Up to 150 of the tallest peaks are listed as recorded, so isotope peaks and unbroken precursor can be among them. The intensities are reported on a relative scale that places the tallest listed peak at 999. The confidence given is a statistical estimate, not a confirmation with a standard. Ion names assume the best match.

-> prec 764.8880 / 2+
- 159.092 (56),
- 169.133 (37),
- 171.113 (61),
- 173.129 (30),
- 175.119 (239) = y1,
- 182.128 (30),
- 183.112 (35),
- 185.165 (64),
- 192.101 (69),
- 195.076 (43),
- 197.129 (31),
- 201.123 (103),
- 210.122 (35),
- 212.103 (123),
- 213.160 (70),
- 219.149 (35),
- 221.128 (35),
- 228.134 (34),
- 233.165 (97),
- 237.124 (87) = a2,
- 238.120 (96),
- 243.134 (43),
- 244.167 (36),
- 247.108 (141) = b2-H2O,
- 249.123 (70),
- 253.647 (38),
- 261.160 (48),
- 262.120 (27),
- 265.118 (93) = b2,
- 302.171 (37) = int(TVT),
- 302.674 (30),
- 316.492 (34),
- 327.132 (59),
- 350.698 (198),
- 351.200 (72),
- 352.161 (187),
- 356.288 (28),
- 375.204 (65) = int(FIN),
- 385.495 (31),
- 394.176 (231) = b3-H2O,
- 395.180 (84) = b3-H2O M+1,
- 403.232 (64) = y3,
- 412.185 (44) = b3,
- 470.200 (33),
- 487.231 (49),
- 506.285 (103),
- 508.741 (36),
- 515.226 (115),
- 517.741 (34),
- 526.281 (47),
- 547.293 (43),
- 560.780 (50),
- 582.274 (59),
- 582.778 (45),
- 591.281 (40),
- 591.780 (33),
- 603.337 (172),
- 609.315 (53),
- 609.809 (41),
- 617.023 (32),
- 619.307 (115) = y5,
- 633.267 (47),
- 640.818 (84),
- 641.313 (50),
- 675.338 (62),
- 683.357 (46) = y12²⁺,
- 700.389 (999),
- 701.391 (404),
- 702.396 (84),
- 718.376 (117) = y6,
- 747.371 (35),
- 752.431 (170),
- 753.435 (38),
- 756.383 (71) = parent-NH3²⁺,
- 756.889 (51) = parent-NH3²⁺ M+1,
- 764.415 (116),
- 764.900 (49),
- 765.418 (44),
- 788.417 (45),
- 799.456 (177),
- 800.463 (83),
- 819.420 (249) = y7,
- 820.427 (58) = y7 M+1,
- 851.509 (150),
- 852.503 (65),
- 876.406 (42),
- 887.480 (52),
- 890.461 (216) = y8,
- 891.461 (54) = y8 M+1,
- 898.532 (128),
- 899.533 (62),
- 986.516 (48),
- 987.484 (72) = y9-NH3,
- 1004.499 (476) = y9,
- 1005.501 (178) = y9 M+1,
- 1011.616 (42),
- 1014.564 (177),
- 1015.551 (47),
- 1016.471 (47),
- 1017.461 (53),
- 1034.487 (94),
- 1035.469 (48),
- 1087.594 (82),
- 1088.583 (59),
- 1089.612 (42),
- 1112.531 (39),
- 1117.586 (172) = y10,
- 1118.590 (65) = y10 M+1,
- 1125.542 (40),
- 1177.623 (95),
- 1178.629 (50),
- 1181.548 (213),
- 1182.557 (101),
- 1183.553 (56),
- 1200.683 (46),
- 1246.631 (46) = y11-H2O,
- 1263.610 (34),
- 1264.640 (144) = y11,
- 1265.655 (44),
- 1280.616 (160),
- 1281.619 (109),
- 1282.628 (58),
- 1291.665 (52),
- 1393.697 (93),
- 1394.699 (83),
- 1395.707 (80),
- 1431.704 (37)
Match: YTFINATVTDIDR - 0.99
Modifications: none
Formula: C68H105N17O23
Monoisotopic mass: 1527.7569 Da
Mass error: +3.0 ppm
Cleavages seen: 10 of 12
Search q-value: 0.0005
Protein: Flavocytochrome C sulfide dehydrogenase (dhsU, O66598)
Taxon: Aquifex aeolicus
Measured neutral mass: 1527.761 Da
Specificity: one end was not made by the enzyme
Order taken from the database: T9-D10, I11-D12

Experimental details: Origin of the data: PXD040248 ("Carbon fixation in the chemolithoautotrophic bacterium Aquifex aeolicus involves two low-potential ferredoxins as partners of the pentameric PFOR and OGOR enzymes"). Species of origin: Aquifex aeolicus. Sample conditions: strain: VF5; material: cells; medium: SME mineral medium with thiosulfate under H2/CO2; time: late exponential phase; extract: total protein extract (5% SDS), S-Trap digestion. The proteins were cleaved with trypsin. The measurements used Q Exactive as the mass spectrometer and HCD for fragmentation.